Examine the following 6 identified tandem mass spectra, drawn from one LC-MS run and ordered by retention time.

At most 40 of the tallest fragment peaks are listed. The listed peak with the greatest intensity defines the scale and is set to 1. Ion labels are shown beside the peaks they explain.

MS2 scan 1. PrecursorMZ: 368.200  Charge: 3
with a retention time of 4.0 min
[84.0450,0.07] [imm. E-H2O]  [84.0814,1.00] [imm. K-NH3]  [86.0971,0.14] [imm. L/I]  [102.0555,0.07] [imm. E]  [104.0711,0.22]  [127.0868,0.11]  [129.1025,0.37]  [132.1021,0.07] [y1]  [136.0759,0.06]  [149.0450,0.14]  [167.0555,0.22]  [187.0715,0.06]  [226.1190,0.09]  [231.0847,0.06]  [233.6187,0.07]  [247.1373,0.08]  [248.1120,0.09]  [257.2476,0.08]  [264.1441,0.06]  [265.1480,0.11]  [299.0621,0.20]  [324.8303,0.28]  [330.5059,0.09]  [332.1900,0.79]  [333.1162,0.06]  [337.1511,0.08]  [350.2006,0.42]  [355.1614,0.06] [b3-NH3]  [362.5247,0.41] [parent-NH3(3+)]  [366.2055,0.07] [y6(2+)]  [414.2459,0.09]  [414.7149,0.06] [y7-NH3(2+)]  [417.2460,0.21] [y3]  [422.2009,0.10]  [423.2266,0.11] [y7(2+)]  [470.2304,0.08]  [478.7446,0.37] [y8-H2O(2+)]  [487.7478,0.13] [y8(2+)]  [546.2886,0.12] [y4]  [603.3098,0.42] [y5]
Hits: {"KENKGEERL": "99%"}
Mods: none
Matched intensity: 45%
Protein: Hexokinase-2 (HK2, P52789)

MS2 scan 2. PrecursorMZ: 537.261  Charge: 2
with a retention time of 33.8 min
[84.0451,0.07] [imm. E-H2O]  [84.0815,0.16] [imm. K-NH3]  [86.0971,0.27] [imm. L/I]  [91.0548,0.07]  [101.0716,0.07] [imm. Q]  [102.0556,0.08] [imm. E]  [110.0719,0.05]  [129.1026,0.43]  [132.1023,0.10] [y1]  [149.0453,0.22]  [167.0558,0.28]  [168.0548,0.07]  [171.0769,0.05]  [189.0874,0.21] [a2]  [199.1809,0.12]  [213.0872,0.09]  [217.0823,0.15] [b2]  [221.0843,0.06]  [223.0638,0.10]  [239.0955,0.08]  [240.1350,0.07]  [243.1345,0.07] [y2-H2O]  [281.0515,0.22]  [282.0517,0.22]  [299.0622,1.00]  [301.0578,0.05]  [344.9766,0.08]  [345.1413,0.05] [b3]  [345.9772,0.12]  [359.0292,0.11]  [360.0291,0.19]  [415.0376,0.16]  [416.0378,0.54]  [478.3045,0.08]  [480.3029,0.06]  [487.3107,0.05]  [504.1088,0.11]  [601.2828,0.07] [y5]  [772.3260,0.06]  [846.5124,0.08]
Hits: {"SEQKPENEL": "95%"}
Mods: none
Matched intensity: 21%
Protein: Probable JmjC domain-containing histone demethylation protein 2C (JMJD1C, Q15652)

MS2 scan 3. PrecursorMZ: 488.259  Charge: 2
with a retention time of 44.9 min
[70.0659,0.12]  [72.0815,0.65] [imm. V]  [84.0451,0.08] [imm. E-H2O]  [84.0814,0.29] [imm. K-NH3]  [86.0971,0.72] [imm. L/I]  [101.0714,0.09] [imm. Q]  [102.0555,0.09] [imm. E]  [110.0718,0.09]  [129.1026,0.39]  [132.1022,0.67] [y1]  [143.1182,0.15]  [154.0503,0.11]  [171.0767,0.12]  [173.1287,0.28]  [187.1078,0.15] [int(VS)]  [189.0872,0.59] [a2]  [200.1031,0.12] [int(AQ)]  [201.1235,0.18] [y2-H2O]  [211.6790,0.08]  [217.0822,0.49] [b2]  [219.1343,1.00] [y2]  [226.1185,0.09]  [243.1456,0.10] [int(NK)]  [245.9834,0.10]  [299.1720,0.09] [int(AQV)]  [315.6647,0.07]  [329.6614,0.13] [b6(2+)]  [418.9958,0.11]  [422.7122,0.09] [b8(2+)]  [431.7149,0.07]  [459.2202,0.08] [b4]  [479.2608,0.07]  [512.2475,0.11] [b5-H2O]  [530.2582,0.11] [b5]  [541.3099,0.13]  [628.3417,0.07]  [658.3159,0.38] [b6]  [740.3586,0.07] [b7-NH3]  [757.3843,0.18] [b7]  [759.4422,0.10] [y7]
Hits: {"SENKAQVSL": "99%"}
Mods: none
Matched intensity: 76%
Protein: Utrophin (UTRN, P46939)

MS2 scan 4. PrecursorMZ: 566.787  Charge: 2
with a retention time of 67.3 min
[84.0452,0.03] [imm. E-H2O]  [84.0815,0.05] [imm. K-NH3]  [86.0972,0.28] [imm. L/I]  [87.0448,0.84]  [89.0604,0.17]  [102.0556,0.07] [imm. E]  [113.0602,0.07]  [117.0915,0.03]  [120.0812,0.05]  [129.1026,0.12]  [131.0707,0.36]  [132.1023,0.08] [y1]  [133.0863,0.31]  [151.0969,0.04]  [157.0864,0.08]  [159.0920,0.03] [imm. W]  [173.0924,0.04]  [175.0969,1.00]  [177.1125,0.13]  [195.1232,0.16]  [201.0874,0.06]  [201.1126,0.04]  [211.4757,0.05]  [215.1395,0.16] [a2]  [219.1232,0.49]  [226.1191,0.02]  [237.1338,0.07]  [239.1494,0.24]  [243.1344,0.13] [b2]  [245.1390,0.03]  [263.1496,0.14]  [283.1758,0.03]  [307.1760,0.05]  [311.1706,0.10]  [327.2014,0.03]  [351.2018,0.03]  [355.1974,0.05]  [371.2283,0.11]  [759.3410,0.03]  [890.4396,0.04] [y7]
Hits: {"LENKWSNEL": "85%", "something unlisted": "15%"}
Mods: none
Matched intensity: 15%
Protein: Ferry endosomal RAB5 effector complex subunit 3 (FERRY3, Q9NQ89)

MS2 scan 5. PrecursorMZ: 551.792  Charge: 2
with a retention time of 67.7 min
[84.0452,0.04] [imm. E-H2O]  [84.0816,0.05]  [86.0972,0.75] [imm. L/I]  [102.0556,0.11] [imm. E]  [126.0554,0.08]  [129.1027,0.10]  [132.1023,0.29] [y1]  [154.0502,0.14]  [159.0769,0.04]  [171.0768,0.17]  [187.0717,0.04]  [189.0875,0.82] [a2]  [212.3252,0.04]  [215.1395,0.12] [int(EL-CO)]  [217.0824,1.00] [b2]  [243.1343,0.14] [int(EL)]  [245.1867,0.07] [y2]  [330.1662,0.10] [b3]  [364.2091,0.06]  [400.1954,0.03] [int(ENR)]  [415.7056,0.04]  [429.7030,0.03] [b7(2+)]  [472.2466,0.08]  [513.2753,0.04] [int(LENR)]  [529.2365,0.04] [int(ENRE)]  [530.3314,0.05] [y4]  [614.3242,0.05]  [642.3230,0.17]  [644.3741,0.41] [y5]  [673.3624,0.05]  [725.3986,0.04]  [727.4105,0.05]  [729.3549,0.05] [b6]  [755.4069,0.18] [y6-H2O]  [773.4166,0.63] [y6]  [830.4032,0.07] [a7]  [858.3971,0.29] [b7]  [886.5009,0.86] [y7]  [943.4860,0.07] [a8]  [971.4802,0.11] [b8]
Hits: {"SELENRELL": "99%"}
Mods: none
Matched intensity: 84%
Protein: Leucine zipper transcription factor-like protein 1 (LZTFL1, Q9NQ48)

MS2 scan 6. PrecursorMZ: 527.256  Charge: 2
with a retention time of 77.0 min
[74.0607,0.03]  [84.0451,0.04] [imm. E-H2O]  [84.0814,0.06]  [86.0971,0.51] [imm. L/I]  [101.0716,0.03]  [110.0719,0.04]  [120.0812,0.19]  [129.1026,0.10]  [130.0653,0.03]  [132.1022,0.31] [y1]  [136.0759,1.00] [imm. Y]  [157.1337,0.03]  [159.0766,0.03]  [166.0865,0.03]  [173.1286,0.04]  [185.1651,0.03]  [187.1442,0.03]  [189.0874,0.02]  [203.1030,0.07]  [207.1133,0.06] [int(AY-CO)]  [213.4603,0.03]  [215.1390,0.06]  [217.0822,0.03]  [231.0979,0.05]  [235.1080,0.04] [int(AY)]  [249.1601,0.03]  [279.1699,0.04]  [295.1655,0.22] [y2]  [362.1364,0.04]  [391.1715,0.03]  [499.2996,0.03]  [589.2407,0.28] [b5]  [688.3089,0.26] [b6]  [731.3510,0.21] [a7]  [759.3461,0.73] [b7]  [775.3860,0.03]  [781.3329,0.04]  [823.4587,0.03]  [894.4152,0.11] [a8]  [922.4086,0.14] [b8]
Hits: {"REGMDVAYL": "98%"}
Mods: none
Matched intensity: 77%

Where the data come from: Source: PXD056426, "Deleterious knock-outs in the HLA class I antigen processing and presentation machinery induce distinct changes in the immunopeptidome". The sample was prepared from Homo sapiens. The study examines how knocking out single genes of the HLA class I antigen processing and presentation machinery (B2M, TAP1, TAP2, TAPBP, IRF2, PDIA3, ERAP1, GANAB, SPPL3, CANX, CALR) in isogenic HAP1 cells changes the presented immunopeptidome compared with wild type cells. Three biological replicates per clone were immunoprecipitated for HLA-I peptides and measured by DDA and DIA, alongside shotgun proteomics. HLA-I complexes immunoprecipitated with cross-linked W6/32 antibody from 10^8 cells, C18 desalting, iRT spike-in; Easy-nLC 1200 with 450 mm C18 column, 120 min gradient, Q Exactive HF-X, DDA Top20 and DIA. Sample details: strain: HAP1; material: cultured cells; extract: HLA class I immunopeptides (W6/32 immunoprecipitation). There was no protease digestion in this experiment. MS2 fragmentation method: HCD.